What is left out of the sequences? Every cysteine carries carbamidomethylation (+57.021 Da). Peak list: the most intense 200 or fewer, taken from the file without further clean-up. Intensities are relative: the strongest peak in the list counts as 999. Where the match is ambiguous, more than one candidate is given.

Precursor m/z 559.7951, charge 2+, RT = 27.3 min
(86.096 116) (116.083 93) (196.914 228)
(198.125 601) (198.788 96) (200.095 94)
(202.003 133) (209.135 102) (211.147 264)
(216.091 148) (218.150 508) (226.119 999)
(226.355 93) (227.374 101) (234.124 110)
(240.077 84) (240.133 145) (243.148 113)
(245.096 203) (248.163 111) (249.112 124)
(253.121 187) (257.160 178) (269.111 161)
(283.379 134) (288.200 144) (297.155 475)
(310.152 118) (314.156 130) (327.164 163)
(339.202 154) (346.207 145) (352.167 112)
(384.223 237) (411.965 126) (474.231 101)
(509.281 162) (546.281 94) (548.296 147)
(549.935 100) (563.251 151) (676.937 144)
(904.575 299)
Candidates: {"IPQAAEYQAK": 0.98}
Error: -1.0 ppm; Bond coverage: 5 of 9; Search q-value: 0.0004; Neutral mass: 1117.576 Da; Specificity: one end was not made by the enzyme
Interpreted peaks: 218.15 is y2, 346.21 is y3, 509.28 is y4, 211.15 is b2, 339.20 is b3, 86.10 is imm(L/I)

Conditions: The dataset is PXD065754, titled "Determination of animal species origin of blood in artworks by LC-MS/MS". Recorded for this sample: extract: tryptic peptide digest. The sample was digested using trypsin. Note that the instrument was timsTOF HT.